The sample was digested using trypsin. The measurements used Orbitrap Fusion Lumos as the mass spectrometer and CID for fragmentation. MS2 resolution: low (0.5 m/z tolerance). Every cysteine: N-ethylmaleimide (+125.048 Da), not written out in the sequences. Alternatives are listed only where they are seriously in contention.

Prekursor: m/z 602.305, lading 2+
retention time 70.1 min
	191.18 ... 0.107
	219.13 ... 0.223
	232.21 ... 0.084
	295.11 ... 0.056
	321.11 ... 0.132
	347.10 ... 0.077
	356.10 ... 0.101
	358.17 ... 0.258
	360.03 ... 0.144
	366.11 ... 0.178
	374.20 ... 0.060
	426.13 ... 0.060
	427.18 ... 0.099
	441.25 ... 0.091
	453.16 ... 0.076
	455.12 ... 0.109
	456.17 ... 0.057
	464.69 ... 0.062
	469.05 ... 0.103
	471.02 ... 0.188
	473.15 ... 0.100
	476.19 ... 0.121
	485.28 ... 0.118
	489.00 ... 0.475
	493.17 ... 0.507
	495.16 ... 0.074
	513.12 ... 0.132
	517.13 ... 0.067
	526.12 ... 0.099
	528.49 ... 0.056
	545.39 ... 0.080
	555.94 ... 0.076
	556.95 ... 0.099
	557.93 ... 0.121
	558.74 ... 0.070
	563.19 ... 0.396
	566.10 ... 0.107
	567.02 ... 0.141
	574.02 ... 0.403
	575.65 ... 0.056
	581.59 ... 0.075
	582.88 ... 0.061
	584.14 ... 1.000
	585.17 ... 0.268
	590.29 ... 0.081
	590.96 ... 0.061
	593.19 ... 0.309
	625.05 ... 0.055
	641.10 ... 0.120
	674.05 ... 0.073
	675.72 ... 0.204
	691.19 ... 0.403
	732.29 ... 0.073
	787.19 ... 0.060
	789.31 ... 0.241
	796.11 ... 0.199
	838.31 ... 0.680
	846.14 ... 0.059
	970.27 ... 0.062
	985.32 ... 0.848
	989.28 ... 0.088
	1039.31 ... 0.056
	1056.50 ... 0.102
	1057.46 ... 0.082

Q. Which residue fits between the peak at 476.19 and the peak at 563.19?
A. The step is 87.00; serine (S) has residue mass 87.03 and matches it.

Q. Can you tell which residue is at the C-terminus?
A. K, lysine.

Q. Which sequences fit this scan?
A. FAFFQSELSK
ID confidence: near certain

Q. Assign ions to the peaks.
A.
y3: 347.10
y4: 476.19
y5: 563.19
y6: 691.19
y7: 838.31
y8: 985.32
y8(2+): 493.17
y9: 1056.50
b2: 219.13
b3: 366.11
b4: 513.12
b5: 641.10
b8: 970.27
b4-H2O: 495.16
precursor-H2O(2+): 593.19

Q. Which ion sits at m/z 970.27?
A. The peak at m/z 970.27 comes from b8, that is, the first 8 residues (FAFFQSEL), charge 1+.